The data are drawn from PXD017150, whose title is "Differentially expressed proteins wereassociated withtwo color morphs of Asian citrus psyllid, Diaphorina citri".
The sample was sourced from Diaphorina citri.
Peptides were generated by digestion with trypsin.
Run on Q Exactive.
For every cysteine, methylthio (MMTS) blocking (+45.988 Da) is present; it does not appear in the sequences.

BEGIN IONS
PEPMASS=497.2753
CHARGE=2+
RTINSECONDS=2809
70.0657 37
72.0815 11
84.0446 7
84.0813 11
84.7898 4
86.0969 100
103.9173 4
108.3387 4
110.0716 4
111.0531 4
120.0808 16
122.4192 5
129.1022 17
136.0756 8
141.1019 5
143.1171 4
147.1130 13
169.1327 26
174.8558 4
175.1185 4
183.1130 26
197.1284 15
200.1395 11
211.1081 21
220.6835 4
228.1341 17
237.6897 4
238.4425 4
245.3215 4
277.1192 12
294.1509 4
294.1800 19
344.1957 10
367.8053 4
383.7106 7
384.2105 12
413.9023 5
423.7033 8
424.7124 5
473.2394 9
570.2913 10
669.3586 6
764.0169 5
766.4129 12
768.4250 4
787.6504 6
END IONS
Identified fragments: [(147.1130, "y1"), (294.1800, "y2"), (570.2913, "y4"), (669.3586, "y5"), (766.4129, "y6"), (383.7106, "y6^2"), (228.1341, "b2"), (129.1022, "y1-H2O"), (211.1081, "b2-NH3"), (200.1395, "a2"), (169.1327, "int PV-CO"), (197.1284, "int PV"), (277.1192, "int FE"), (344.1957, "int PVF"), (473.2394, "int PVFE"), (70.0657, "immonium P"), (72.0815, "immonium V"), (84.0446, "immonium E-H2O"), (84.0813, "immonium K-NH3"), (86.0969, "immonium L/I"), (120.0808, "immonium F")]
What it could be:
1. LNPVFEFK - 0.98
Calculated monoisotopic mass: 992.5331 Da
Intensity explained: 73%
Protein match: Sarcalumenin (LOC103507509, A0A1S3CY59)
Protein positions: 717-724
Taxon: Diaphorina citri
Observed mass: 992.536 Da
Order not shown by the fragments: L1-N2, F5-E6